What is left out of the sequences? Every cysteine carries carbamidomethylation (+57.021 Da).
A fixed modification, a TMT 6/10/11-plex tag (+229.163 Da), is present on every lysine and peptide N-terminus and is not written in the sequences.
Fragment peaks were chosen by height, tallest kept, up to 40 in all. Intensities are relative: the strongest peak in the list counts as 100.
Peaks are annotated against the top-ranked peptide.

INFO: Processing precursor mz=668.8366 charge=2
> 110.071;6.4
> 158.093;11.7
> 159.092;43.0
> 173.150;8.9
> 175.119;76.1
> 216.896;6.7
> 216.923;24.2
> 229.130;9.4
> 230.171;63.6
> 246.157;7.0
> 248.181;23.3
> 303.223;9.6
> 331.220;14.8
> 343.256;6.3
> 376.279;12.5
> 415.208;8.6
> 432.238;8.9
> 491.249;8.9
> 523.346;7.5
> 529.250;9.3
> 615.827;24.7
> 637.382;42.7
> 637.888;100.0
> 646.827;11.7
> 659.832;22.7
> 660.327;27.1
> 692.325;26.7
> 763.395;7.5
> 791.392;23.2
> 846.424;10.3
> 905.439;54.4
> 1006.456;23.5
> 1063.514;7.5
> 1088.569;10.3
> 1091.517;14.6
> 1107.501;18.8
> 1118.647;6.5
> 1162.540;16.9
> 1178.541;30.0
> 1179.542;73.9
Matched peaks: 175.119 (y1 +R); 246.157 (y2 +A); 432.238 (y3 +W); 846.424 (y7); 1006.456 (y8 +C); 331.220 (b1 +T); 491.249 (b2 +C); 692.325 (b4 +SN); 791.392 (b5 +V); 905.439 (b6 +N); 1091.517 (b7 +W); 158.093 (y1-NH3); 229.130 (y2-NH3); 415.208 (y3-NH3); 529.250 (y4-NH3); 303.223 (a1); 763.395 (a5); 659.832 (parent-H2O²⁺); 660.327 (parent-NH3²⁺); 159.092 (Imm-W); 230.171 (whole tag)
Possible identities:
#1 TCSNVNWAR (confidence 99%)
Mods: only the fixed ones; Chemical formula: C53[13C]4H90N17[15N]O17S; Monoisotopic mass: 1335.6557 Da; Error: +2.2 ppm; Share of listed intensity explained: 52%; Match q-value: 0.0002; From protein: Zinc finger Ran-binding domain-containing protein 2 (Zranb2, O35986); Protein positions: 73-81; Taxon: Rattus norvegicus; Order not fixed by the main ion series: S3-N4

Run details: Biological source: Rattus norvegicus. Sample conditions: material: adenohypophysis; multiplexed conditions: negative control and GnRH (gonadorelin) treated. The protein sample was treated with trypsin for digestion. Instrument = Q Exactive HF; fragmentation = HCD.